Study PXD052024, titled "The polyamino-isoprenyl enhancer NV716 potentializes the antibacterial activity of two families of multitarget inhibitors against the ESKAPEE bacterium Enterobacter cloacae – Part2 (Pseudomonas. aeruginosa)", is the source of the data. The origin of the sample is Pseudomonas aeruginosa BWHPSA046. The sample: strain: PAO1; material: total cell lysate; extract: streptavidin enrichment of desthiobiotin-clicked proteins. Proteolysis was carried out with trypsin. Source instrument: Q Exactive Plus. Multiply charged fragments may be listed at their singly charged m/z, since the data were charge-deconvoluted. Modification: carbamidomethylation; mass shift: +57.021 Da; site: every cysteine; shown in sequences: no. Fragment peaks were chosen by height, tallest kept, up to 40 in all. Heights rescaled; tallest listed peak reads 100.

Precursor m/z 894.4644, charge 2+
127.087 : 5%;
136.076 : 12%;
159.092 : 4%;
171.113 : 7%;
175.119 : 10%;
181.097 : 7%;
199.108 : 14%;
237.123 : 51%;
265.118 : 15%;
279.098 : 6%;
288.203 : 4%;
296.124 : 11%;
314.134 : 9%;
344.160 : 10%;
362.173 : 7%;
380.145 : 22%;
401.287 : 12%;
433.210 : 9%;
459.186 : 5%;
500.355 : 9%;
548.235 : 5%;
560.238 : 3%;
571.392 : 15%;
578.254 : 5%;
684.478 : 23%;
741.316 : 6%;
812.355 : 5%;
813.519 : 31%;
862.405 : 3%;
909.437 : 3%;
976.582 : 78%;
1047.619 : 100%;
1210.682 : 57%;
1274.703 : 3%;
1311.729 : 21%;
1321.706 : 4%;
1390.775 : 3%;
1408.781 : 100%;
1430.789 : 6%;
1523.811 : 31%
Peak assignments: Y immonium = 136.076 | internal AV = 171.113 | y1 = 175.119 | internal PT-18 = 181.097 | internal PT = 199.108 | a2 = 237.123 | b2 = 265.118 | internal YD = 279.098 | y2 = 288.203 | internal DPT-18 = 296.124 | internal DPT = 314.134 | internal PTY-18 = 344.160 | internal PTY = 362.173 | b3 = 380.145 | y3 = 401.287 | internal PTYA = 433.210 | b4-18 = 459.186 | y4 = 500.355 | b5-18 = 560.238 | y5 = 571.392 | y6 = 684.478 | b6 = 741.316 | y7 = 813.519 | y8 = 976.582 | y9 = 1047.619 | y10 = 1210.682 | y11 = 1311.729 | y12-18 = 1390.775 | y12 = 1408.781 | y13 = 1523.811
Matches: {"TYDPTYAYELAVIIR": "99%"}
Modifications: none | Formula: C84H126N18O25 | Explained intensity: 94% | Cleavages seen: 13 of 14 | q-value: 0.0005 | Organism: Pseudomonas aeruginosa | Observed mass: 1786.914 Da | Residues the ladder does not order: T1-Y2